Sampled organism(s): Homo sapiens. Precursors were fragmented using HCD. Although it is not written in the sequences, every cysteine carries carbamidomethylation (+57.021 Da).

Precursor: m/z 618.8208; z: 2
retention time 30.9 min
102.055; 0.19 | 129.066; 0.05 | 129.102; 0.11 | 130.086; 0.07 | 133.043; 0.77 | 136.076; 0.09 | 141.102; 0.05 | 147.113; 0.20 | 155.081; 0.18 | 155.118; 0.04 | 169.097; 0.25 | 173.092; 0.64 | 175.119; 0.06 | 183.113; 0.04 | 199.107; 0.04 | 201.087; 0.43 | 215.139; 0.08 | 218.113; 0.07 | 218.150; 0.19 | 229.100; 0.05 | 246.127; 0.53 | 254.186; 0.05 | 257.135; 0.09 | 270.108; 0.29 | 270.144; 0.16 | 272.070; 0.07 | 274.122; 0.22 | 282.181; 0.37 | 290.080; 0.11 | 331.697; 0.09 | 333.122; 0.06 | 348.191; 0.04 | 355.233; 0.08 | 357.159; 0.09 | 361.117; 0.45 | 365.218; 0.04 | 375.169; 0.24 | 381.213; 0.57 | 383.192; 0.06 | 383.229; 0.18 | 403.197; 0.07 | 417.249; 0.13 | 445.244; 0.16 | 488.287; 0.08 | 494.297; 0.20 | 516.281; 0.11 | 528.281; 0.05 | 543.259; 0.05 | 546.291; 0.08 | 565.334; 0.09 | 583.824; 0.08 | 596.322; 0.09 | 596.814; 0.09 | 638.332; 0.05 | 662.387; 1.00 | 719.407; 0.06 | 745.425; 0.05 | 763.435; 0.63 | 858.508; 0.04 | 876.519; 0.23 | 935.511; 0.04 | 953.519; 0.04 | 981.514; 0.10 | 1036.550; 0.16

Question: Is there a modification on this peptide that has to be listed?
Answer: No, none to report.

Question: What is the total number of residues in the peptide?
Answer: It has 11 residues.

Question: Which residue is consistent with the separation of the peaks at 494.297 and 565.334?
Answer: Spacing 71.037 -> alanine (A), residue mass 71.037.

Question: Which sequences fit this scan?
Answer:
1. AECLTPAIYAK: almost certain, 99%

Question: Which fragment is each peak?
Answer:
mz,ion
662.39,y(6)
133.04,immonium C(cam)
173.09,a(2)
763.44,y(7)
381.21,y(3)
246.13,int CL-CO
361.12,b(3)
201.09,b(2)
282.18,int PAI
169.10,int PA
375.17,int CLT
876.52,y(8)
274.12,int CL
494.30,y(4)
147.11,y(1)
218.15,y(2)
102.06,immonium E
383.23,int LTPA
445.24,int PAIY
1036.55,y(9)
270.14,int TPA
516.28,int PAIYA
290.08,int EC
129.10,y(1)-H2O
136.08,immonium Y
357.16,int CLT-H2O
565.33,y(5)
331.70,y(6)²⁺
215.14,int LT
130.09,y(1)-NH3
272.07,int EC-H2O
333.12,a(3)
745.43,y(7)-H2O
141.10,int PA-CO
199.11,int TP
858.51,y(8)-H2O
348.19,int AIY